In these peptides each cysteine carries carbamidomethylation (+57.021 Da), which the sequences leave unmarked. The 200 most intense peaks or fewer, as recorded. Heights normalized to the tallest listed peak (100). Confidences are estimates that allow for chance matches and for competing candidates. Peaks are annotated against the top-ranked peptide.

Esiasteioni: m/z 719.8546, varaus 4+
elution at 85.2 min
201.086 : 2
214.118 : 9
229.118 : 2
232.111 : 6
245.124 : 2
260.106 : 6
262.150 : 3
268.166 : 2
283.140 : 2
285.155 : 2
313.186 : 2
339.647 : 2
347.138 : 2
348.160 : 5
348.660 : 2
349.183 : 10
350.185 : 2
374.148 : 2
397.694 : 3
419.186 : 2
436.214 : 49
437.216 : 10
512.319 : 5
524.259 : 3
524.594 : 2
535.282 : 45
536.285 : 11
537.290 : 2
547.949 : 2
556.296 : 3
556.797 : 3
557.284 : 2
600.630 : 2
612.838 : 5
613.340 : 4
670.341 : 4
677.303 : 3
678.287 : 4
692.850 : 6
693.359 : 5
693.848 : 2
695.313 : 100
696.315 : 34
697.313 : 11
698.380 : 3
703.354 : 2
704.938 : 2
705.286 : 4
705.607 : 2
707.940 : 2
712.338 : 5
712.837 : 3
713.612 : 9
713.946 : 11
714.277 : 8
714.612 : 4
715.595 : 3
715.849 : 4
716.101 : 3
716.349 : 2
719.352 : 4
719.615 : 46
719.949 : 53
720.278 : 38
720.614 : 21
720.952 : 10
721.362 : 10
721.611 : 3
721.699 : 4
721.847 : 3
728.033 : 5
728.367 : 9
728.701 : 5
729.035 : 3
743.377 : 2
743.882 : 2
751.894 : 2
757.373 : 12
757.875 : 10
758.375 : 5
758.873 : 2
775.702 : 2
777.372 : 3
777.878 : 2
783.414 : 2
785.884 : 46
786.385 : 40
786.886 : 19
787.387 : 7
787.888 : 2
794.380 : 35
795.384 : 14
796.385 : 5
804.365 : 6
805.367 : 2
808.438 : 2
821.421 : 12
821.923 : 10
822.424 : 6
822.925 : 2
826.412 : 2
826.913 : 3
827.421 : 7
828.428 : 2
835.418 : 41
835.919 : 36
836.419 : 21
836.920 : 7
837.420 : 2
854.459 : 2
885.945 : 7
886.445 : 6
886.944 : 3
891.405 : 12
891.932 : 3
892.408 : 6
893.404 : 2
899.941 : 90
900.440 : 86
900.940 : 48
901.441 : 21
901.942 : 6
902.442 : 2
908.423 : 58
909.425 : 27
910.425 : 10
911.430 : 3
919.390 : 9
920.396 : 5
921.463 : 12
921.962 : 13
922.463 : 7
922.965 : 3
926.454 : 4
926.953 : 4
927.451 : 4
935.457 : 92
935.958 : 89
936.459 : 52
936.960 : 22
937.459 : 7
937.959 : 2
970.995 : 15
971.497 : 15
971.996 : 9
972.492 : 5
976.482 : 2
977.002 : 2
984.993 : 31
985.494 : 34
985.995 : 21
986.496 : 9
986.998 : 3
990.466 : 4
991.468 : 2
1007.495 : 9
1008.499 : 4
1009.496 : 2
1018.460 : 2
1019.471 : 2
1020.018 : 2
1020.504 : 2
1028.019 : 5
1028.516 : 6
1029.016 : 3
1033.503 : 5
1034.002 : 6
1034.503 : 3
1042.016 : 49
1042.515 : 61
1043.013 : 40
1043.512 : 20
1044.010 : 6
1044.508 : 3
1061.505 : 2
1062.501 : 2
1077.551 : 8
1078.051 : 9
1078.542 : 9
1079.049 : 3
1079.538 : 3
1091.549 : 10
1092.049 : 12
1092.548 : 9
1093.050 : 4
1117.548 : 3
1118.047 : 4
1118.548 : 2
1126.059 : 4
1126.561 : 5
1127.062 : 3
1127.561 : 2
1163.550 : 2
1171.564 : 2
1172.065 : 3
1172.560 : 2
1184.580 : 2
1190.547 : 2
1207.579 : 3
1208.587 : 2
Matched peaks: 262.150 is y2 +SR, 349.183 is y3 +S, 436.214 is y4 +S, 535.282 is y5 +V, 695.313 is y6 +C, 348.160 is y6(2+), 794.380 is y7 +V, 397.694 is y7(2+), 908.423 is y8 +N, 1007.495 is y9 +V, 1207.579 is y11 +EA, 512.319 is b4, 698.380 is b6 +GE, 827.421 is b7 +E, 556.296 is b9(2+) +QR, 612.838 is b10(2+) +L, 692.850 is b11(2+) +C, 757.373 is b12(2+) +E, 785.884 is b13(2+) +G, 524.259 is b13(3+), 835.418 is b14(2+) +V, 557.284 is b14(3+), 899.941 is b15(2+) +E, 935.457 is b16(2+) +A, 984.993 is b17(2+) +V, 1042.016 is b18(2+) +N, 1091.549 is b19(2+) +V, 728.033 is b19(3+), 1171.564 is b20(2+) +C, 245.124 is y2-NH3, 419.186 is y4-NH3, 677.303 is y6-H2O, 678.287 is y6-NH3, 339.647 is y6-NH3(2+), 891.405 is y8-NH3, 990.466 is y9-NH3, 1061.505 is y10-NH3, 1190.547 is y11-NH3, 777.372 is b13-NH3(2+), 826.412 is b14-H2O(2+), 826.913 is b14-NH3(2+), 926.454 is b16-H2O(2+), 926.953 is b16-NH3(2+), 976.482 is b17-NH3(2+), 1033.503 is b18-NH3(2+), 715.595 is prec-NH3(4+), 201.086 is int. EA, 214.118 is int. VN, 229.118 is int. VE, 232.111 is int. VC-CO, 260.106 is int. VC, 285.155 is int. AVN, 313.186 is int. VNV, 347.138 is int. CVS, 374.148 is int. NVC, 348.660 is y6(2+) iso1, 350.185 is y3 iso1, 437.216 is y4 iso1, 524.594 is b13(3+) iso1, 536.285 is y5 iso1, 537.290 is y5 iso2, 556.797 is b9(2+) iso1, 613.340 is b10(2+) iso1, 696.315 is y6 iso1, 697.313 is y6 iso2, 715.849 is prec-NH3(4+) iso1, 716.101 is prec-NH3(4+) iso2, 716.349 is prec-NH3(4+) iso3, 728.367 is b19(3+) iso1, 728.701 is b19(3+) iso2, 729.035 is b19(3+) iso3, 757.875 is b12(2+) iso1, 758.375 is b12(2+) iso2, 758.873 is b12(2+) iso3, 777.878 is b13-NH3(2+) iso1, 786.385 is b13(2+) iso1, 786.886 is b13(2+) iso2, 787.387 is b13(2+) iso3, 795.384 is y7 iso1, 796.385 is y7 iso2, 828.428 is b7 iso1, 835.919 is b14(2+) iso1, 836.419 is b14(2+) iso2, 836.920 is b14(2+) iso3, 892.408 is y8-NH3 iso1, 893.404 is y8-NH3 iso2, 900.440 is b15(2+) iso1, 900.940 is b15(2+) iso2, 901.441 is b15(2+) iso3, 909.425 is y8 iso1, 910.425 is y8 iso2, 911.430 is y8 iso3, 927.451 is b16-NH3(2+) iso1, 935.958 is b16(2+) iso1, 936.459 is b16(2+) iso2, 936.960 is b16(2+) iso3, 985.494 is b17(2+) iso1, 985.995 is b17(2+) iso2, 986.496 is b17(2+) iso3, 991.468 is y9-NH3 iso1, 1008.499 is y9 iso1, 1009.496 is y9 iso2, 1034.002 is b18-NH3(2+) iso1, 1034.503 is b18-NH3(2+) iso2, 1042.515 is b18(2+) iso1, 1043.013 is b18(2+) iso2, 1043.512 is b18(2+) iso3, 1062.501 is y10-NH3 iso1, 1092.049 is b19(2+) iso1, 1092.548 is b19(2+) iso2, 1093.050 is b19(2+) iso3, 1172.065 is b20(2+) iso1, 1172.560 is b20(2+) iso2, 1208.587 is y11 iso1
Sequence: RLLEGEEQRLCEGVEAVNVCVSSSR
Estimated confidence: 99%
Alternatives: none
Modifications: only the fixed ones
Elemental formula: C116H198N38O43S2
Calculated mass: 2875.3916 Da
Intensity explained: 76%
Bonds covered: 18 of 24
Precursor neutral mass: 2875.389 Da

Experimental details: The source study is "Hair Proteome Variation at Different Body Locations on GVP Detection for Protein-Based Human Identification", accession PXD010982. Taxonomy: Homo sapiens. Recorded for this sample: material: hair. Proteins were cut into peptides with trypsin. Recorded with HCD fragmentation (instrument: Q Exactive).